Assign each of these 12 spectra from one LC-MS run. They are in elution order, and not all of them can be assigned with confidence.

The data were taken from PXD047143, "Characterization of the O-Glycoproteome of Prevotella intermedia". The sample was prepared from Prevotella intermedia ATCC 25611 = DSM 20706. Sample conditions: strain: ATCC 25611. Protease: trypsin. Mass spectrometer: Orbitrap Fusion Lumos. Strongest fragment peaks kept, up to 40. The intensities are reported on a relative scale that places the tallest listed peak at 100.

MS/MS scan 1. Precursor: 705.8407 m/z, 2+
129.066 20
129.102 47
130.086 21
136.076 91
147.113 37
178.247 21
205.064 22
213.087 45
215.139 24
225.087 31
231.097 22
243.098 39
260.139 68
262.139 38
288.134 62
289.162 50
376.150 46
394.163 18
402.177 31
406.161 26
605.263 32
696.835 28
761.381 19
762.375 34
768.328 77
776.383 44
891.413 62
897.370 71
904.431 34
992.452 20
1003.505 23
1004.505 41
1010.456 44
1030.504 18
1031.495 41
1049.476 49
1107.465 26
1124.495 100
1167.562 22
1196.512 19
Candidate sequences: {"ETYLE(+14.02)AENGKDK": "fairly high"}
Matched intensity: 29%; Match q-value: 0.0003; Order not fixed by the main ion series: E1-T2, A6-K10
Peak assignments: 129.10 -> y(1)-H2O, 130.09 -> y(1)-NH3, 136.08 -> immonium Y, 147.11 -> y(1), 213.09 -> b(2)-H2O, 231.10 -> b(2), 262.14 -> y(2), 376.15 -> b(3)-H2O, 394.16 -> b(3), 696.84 -> p-H2O++, 761.38 -> y(7), 904.43 -> y(8)

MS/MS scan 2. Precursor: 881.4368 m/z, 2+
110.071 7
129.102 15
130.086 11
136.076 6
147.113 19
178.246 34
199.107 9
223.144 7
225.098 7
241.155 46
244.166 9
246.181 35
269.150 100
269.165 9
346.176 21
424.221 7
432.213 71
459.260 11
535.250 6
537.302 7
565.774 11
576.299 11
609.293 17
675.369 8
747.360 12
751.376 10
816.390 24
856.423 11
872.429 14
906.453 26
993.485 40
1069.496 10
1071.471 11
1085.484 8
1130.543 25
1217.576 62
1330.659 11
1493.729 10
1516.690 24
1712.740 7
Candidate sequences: {"(+26.02)-ELYISHSSGSVNTDVK": "fairly high"}
Matched intensity: 79%; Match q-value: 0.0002; Order not fixed by the main ion series: E1-L2, S8-S10, N12-D14
Peak assignments: 110.07 -> immonium H, 129.10 -> y(1)-H2O, 130.09 -> y(1)-NH3, 136.08 -> immonium Y, 147.11 -> y(1), 225.10 -> SH internal, 241.16 -> a(2), 246.18 -> y(2), 269.15 -> b(2), 432.21 -> b(3), 535.25 -> b(10)-H2O++, 565.77 -> y(11)++, 576.30 -> y(5), 609.29 -> y(12)++, 675.37 -> y(6), 747.36 -> y(14)++, 751.38 -> b(6)-H2O, 856.42 -> b(7), 872.43 -> p-H2O++, 906.45 -> y(9), 993.49 -> y(10), 1069.50 -> b(10)-H2O, 1130.54 -> y(11), 1217.58 -> y(12), 1330.66 -> y(13), 1493.73 -> y(14), 1516.69 -> b(14)

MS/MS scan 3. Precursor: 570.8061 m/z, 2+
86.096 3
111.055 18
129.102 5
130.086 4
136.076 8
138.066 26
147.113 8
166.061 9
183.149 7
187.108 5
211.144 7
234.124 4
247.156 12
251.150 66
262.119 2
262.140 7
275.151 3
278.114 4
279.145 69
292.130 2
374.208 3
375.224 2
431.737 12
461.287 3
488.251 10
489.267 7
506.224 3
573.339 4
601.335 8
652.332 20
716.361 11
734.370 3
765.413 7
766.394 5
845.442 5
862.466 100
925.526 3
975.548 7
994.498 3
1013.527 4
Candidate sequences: {"(+27.99)-HLPIYNLDK": "fairly high"}
Matched intensity: 87%; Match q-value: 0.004; Order not fixed by the main ion series: none
Peak assignments: 86.10 -> immonium L/I, 129.10 -> y(1)-H2O, 130.09 -> y(1)-NH3, 136.08 -> immonium Y, 138.07 -> a(1), 147.11 -> y(1), 166.06 -> b(1), 183.15 -> LP-CO internal, 211.14 -> LP internal, 251.15 -> a(2), 262.14 -> y(2), 278.11 -> YN internal, 279.15 -> b(2), 374.21 -> y(6)-H2O++, 375.22 -> y(3), 431.74 -> y(7)++, 488.25 -> PIYN internal, 489.27 -> y(4), 506.22 -> YNLD internal, 601.34 -> PIYNL internal, 652.33 -> y(5), 716.36 -> PIYNLD internal, 765.41 -> y(6), 766.39 -> b(6), 845.44 -> y(7)-NH3, 862.47 -> y(7), 975.55 -> y(8), 994.50 -> b(8)

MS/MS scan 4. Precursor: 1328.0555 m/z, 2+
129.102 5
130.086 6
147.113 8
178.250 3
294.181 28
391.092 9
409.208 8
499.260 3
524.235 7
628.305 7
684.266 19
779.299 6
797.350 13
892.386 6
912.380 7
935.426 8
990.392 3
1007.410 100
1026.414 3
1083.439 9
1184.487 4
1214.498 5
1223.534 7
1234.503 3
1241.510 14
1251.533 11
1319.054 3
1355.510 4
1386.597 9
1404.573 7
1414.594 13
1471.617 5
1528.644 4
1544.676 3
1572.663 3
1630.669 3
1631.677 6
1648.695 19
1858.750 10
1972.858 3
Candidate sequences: {"IDRNETM(+31.99)DPFYGTGNDIC(+57.02)DDFK": "fairly high"}
Matched intensity: 91%; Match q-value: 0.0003; Order not fixed by the main ion series: I1-N4, T6-M7, P9-F10
Peak assignments: 129.10 -> y(1)-H2O, 130.09 -> y(1)-NH3, 147.11 -> y(1), 294.18 -> y(2), 391.09 -> C(+57.02)DD internal, 409.21 -> y(3), 499.26 -> b(4), 524.24 -> y(4), 628.31 -> b(5), 684.27 -> y(5), 797.35 -> y(6), 892.39 -> b(7), 912.38 -> y(7), 990.39 -> b(8)-NH3, 1007.41 -> b(8), 1026.41 -> y(8), 1083.44 -> y(9), 1184.49 -> y(10), 1223.53 -> a(10), 1234.50 -> b(10)-NH3, 1241.51 -> y(11), 1251.53 -> b(10), 1319.05 -> p-H2O++, 1386.60 -> a(11), 1404.57 -> y(12), 1414.59 -> b(11), 1471.62 -> b(12), 1544.68 -> a(13), 1572.66 -> b(13), 1631.68 -> y(14)-NH3, 1648.70 -> y(14), 1858.75 -> b(16)

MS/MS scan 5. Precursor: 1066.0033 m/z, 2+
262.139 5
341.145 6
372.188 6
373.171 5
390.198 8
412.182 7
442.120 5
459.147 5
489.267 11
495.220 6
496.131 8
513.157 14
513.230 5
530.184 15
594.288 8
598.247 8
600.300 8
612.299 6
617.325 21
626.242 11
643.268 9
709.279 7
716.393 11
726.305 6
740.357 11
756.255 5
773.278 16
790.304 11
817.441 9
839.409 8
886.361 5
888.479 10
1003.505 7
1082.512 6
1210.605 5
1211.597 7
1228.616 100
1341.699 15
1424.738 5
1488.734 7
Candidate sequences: {"NDN(+0.98)NALM(+15.99)IPQDATVQVQDK": "low", "NDNN(+0.98)ALM(+15.99)IPQDATVQVQDK": "very low", "N(+0.98)DNNALM(+15.99)IPQDATVQVQDK": "very low"}
Peak assignments for the leading candidate: 262.14 -> y(2), 341.15 -> PQD internal, 372.19 -> y(3)-H2O, 373.17 -> y(3)-NH3, 390.20 -> y(3), 412.18 -> PQDA internal, 442.12 -> b(4)-NH3, 459.15 -> b(4), 489.27 -> y(4), 513.16 -> b(5)-NH3, 513.23 -> PQDAT internal, 530.18 -> b(5), 600.30 -> y(5)-NH3, 612.30 -> PQDATV internal, 617.33 -> y(5), 626.24 -> b(6)-NH3, 643.27 -> b(6), 716.39 -> y(6), 726.31 -> b(7)-CH4SO, 773.28 -> b(7)-NH3, 790.30 -> b(7), 817.44 -> y(7), 886.36 -> b(8)-NH3, 888.48 -> y(8), 1003.51 -> y(9), 1210.61 -> y(11)-H2O, 1211.60 -> y(11)-NH3, 1228.62 -> y(11), 1341.70 -> y(12), 1424.74 -> y(13)-CH4SO, 1488.73 -> y(13)

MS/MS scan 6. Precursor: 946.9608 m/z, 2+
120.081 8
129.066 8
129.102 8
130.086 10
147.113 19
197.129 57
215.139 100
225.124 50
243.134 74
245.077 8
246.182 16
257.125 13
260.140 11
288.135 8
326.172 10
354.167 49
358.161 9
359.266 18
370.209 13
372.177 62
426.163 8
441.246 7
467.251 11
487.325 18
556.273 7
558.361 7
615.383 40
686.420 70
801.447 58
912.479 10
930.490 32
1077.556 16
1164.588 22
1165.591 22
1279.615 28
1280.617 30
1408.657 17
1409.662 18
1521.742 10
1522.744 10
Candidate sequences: {"EIELEDSFEN(+0.98)AGAQLVK": "high"}
Matched intensity: 89%; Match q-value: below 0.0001; Order not fixed by the main ion series: E1-I2
Peak assignments: 120.08 -> immonium F, 129.07 -> AG internal, 129.10 -> y(1)-H2O, 130.09 -> y(1)-NH3, 147.11 -> y(1), 215.14 -> a(2), 225.12 -> b(2)-H2O, 243.13 -> b(2), 245.08 -> ED internal, 246.18 -> y(2), 257.13 -> GAQ internal, 354.17 -> b(3)-H2O, 358.16 -> LED internal, 359.27 -> y(3), 370.21 -> GAQL internal, 372.18 -> b(3), 467.25 -> b(4)-H2O, 487.33 -> y(4), 558.36 -> y(5), 615.38 -> y(6), 686.42 -> y(7), 801.45 -> y(8), 912.48 -> y(9)-H2O, 930.49 -> y(9), 1077.56 -> y(10), 1164.59 -> y(11), 1165.59 -> y(11) isotope, 1279.62 -> y(12), 1280.62 -> y(12) isotope, 1408.66 -> y(13), 1409.66 -> y(13) isotope, 1521.74 -> y(14), 1522.74 -> y(14) isotope

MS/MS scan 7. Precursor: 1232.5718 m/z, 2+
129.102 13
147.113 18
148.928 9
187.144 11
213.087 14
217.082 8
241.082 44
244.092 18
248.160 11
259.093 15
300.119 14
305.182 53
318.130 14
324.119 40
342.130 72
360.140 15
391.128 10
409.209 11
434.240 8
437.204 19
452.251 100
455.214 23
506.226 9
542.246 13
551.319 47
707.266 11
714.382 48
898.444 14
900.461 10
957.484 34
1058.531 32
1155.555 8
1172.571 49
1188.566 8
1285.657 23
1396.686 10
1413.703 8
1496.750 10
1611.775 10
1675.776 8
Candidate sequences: {"(+42.01)-SETISTQDM(+15.99)QLNTGWYVFGTK": "fairly high"}
Matched intensity: 80%; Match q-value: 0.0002; Order not fixed by the main ion series: S1-E2, I4-Q7, D8-M9
Peak assignments: 129.10 -> y(1)-H2O, 147.11 -> y(1), 241.08 -> b(2)-H2O, 244.09 -> QD internal, 248.16 -> y(2), 259.09 -> b(2), 305.18 -> y(3), 342.13 -> b(3)-H2O, 360.14 -> b(3), 391.13 -> QDM(+15.99) internal, 434.24 -> y(4)-H2O, 452.25 -> y(4), 455.21 -> b(4)-H2O, 542.25 -> b(5)-H2O, 551.32 -> y(5), 714.38 -> y(6), 900.46 -> y(7), 957.48 -> y(8), 1058.53 -> y(9), 1155.56 -> y(10)-NH3, 1172.57 -> y(10), 1285.66 -> y(11), 1396.69 -> y(12)-NH3, 1413.70 -> y(12), 1496.75 -> y(13)-CH4SO, 1611.78 -> y(14)-CH4SO, 1675.78 -> y(14)

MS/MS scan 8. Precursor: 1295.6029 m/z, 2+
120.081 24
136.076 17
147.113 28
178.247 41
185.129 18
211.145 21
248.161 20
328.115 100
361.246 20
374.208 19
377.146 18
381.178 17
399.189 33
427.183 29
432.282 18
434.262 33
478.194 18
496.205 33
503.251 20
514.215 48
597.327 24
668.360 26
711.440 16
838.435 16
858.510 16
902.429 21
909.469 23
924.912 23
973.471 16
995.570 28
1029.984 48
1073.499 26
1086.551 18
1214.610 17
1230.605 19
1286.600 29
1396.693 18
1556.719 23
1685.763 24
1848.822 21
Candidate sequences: {"LAFNDENEEAQVQLASM(+31.99)AYTSVK": "very low"}
Peak assignments: 120.08 -> immonium F, 136.08 -> immonium Y, 147.11 -> y(1), 185.13 -> b(2), 377.15 -> FND internal, 434.26 -> y(4), 597.33 -> y(5), 668.36 -> y(6), 1230.61 -> y(11), 1286.60 -> p-H2O++

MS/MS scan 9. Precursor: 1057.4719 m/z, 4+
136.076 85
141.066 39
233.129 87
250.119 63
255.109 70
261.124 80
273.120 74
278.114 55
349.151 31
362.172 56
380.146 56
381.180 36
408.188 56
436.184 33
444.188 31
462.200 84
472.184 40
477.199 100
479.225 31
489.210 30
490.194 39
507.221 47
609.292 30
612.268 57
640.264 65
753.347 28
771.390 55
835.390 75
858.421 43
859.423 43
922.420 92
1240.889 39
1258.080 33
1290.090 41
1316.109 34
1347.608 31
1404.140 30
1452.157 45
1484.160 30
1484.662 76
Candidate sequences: {"GTNYAPYTDYIC(+57.02)LDGWQYYHN(+0.98)HTDAGLISPELDM(+15.99)SK selected as M+1": "medium", "GTNYAPYTDYIC(+57.02)LDGWQ(+0.98)YYHNHTDAGLISPELDM(+15.99)SK selected as M+1": "very low", "GTNYAPYTDYIC(+57.02)LDGWQYYHNHTDAGLISPELDM(+15.99)SK selected as M+2": "very low"}
Peak assignments for the leading candidate: 136.08 -> immonium Y, 141.07 -> b(2)-H2O, 255.11 -> b(3)-H2O, 273.12 -> b(3), 349.15 -> NYA internal, 362.17 -> PYT internal, 380.15 -> YTD internal, 381.18 -> y(3), 408.19 -> a(4), 436.18 -> b(4), 477.20 -> PYTD internal, 479.23 -> a(5), 489.21 -> b(5)-H2O, 490.19 -> b(5)-NH3, 507.22 -> b(5), 609.29 -> y(5), 640.26 -> PYTDY internal, 753.35 -> PYTDYI internal, 771.39 -> y(7)-CH4SO, 835.39 -> y(7), 858.42 -> y(8)-CH4SO, 859.42 -> y(8)-CH4SO isotope, 922.42 -> y(8), 1258.08 -> y(22)-CH4SO++, 1290.09 -> y(22)++, 1347.61 -> y(23)++, 1404.14 -> y(24)++, 1452.16 -> y(25)-CH4SO++, 1484.16 -> y(25)++, 1484.66 -> y(25)++ isotope

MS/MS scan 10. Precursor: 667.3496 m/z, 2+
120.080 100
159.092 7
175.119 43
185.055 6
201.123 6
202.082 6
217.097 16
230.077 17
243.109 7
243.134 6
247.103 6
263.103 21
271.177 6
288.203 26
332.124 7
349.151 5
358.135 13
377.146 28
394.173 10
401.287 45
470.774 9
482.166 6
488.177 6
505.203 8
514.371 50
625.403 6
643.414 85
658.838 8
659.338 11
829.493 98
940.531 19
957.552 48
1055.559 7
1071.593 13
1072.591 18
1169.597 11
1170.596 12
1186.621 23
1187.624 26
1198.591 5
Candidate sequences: {"FN(+0.98)NQWEIIIR": "high"}
Matched intensity: 89%; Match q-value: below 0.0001; Order not fixed by the main ion series: none
Peak assignments: 120.08 -> immonium F, 159.09 -> immonium W, 175.12 -> y(1), 202.08 -> N(+0.98)N-CO internal, 230.08 -> N(+0.98)N internal, 243.11 -> NQ internal, 243.13 -> EI internal, 263.10 -> b(2), 271.18 -> y(2)-NH3, 288.20 -> y(2), 349.15 -> a(3), 358.14 -> N(+0.98)NQ internal, 377.15 -> b(3), 401.29 -> y(3), 488.18 -> b(4)-NH3, 505.20 -> b(4), 514.37 -> y(4), 625.40 -> y(5)-H2O, 643.41 -> y(5), 658.84 -> p-NH3++, 659.34 -> p-NH3++ isotope, 829.49 -> y(6), 940.53 -> y(7)-NH3, 957.55 -> y(7), 1071.59 -> y(8), 1169.60 -> y(9)-NH3, 1170.60 -> y(9)-NH3 isotope, 1186.62 -> y(9), 1187.62 -> y(9) isotope

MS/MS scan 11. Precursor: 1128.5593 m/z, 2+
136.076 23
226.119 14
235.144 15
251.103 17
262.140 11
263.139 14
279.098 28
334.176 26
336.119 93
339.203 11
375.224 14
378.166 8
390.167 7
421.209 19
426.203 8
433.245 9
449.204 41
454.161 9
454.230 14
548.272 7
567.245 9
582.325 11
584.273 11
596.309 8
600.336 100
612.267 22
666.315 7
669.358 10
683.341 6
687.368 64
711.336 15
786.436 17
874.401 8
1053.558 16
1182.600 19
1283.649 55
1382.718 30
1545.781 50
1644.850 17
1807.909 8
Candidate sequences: {"DYGLYVYVTED(-18.01)GLVSPQIDK": "low", "DYGLYVYVTED(-18.01)GIVSPQIDK": "low"}
Peak assignments for the leading candidate: 136.08 -> immonium Y, 226.12 -> PQ internal, 235.14 -> YV-CO internal, 251.10 -> a(2), 262.14 -> y(2), 263.14 -> YV internal, 279.10 -> b(2), 334.18 -> YGL internal, 336.12 -> b(3), 339.20 -> PQI internal, 375.22 -> y(3), 421.21 -> a(4), 426.20 -> YVY internal, 433.25 -> GLYV internal, 449.20 -> b(4), 454.23 -> PQID internal, 582.33 -> y(5)-H2O, 584.27 -> a(5), 600.34 -> y(5), 612.27 -> b(5), 669.36 -> y(6)-H2O, 683.34 -> a(6), 687.37 -> y(6), 711.34 -> b(6), 786.44 -> y(7), 874.40 -> b(7), 1053.56 -> y(10), 1182.60 -> y(11), 1283.65 -> y(12), 1382.72 -> y(13), 1545.78 -> y(14), 1644.85 -> y(15), 1807.91 -> y(16)

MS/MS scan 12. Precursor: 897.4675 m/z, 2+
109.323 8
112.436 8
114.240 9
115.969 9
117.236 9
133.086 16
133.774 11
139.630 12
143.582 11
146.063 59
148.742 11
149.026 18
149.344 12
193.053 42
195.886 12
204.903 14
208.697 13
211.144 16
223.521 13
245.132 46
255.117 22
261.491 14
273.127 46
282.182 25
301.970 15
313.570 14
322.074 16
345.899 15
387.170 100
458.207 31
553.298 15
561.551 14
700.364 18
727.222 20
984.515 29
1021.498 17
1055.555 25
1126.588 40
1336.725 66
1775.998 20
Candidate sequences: {"(+42.01)-MVNAPIAAGNLFTGTFK": "fairly high"}
Matched intensity: 59%; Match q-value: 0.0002; Order not fixed by the main ion series: M1-V2, P5-I6, G9-L11, T13-K17
Peak assignments: 146.06 -> a(1), 211.14 -> PI internal, 245.13 -> a(2), 255.12 -> b(2)-H2O, 273.13 -> b(2), 282.18 -> API internal, 387.17 -> b(3), 458.21 -> b(4), 553.30 -> y(5), 700.36 -> y(6), 984.52 -> y(9), 1055.56 -> y(10), 1126.59 -> y(11), 1336.73 -> y(13)